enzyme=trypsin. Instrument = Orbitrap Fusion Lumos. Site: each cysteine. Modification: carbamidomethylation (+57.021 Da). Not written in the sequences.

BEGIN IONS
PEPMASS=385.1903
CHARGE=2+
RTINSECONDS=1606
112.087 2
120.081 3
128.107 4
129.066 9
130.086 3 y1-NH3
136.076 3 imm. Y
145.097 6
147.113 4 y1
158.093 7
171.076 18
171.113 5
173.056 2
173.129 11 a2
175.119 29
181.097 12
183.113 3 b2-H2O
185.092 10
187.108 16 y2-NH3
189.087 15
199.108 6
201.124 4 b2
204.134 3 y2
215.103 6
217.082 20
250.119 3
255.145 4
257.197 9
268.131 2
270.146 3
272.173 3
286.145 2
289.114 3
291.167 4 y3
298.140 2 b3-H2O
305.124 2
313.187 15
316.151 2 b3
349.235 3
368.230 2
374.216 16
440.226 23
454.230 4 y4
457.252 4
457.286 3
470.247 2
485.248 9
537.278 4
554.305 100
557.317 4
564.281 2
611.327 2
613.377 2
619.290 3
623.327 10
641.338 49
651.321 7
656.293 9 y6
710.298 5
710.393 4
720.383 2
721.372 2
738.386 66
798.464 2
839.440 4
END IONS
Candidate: LSDYSGK
Reliability: 90%
Next best: nothing close
Mods: none
Calculated mass: 768.3654 Da
Precursor error: +0.9 ppm
Matched intensity: 11%
Cleavages seen: 6 of 6
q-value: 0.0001
Measured neutral mass: 768.366 Da
Stretches of unproven order: none